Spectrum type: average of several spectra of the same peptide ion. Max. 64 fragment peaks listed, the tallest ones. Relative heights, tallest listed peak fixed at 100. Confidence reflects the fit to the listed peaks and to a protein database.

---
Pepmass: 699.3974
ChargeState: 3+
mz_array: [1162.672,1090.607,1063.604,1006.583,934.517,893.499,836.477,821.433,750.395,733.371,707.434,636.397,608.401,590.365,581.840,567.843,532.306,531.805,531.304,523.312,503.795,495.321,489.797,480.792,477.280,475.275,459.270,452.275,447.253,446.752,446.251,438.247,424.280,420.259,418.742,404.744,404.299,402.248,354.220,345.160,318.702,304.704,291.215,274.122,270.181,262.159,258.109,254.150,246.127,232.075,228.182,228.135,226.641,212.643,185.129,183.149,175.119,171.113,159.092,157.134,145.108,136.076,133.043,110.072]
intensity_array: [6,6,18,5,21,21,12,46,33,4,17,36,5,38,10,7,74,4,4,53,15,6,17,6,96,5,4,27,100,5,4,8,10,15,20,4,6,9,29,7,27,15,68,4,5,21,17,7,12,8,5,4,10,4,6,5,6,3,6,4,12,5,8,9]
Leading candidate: [+144.1021]-VAHALAEGLGVIAC[+57.0215]IGEK[+144.1021] 0.99
Modifications: an iTRAQ 4-plex tag on the N-terminus, carbamidomethylation on C14 and an iTRAQ 4-plex tag on K18 | Molecular formula: C87[13C]6H158N24[15N]2O26S | Monoisotopic mass: 2095.1703 Da | Backbone bonds with an ion: 15 of 17
Peak annotations:
110.07: Imm-H
133.04: Imm-C(cam)
145.11: cleaved tag
157.13: AL-CO internal
171.11: GL internal
185.13: AL internal
226.64: b3^2
228.14: GLG internal
232.08: AC[+57.0215] internal
246.13: C[+57.0215]I-CO internal
258.11: AEG internal
262.16: b4^2
270.18: LGV internal
274.12: C[+57.0215]I internal
291.22: y1
318.70: b5^2
345.16: IAC[+57.0215] internal
354.22: b6^2
402.25: y2-H2O
418.74: b7^2
420.26: y2
424.28: a3
438.25: b8-H2O^2
447.25: b8^2
452.28: b3
459.27: y3-H2O
477.28: y3
495.32: a4
503.80: b9^2
523.31: b4
532.31: b10^2
581.84: b11^2
590.37: y4
608.40: a5
636.40: b5
707.43: b6
733.37: y5-NH3
750.40: y5
821.43: y6
836.48: b7
893.50: b8
934.52: y7
1006.58: b9
1063.60: b10
1090.61: y9
1162.67: b11

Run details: This one is from Plasmodium falciparum. Fragmentation | HCD.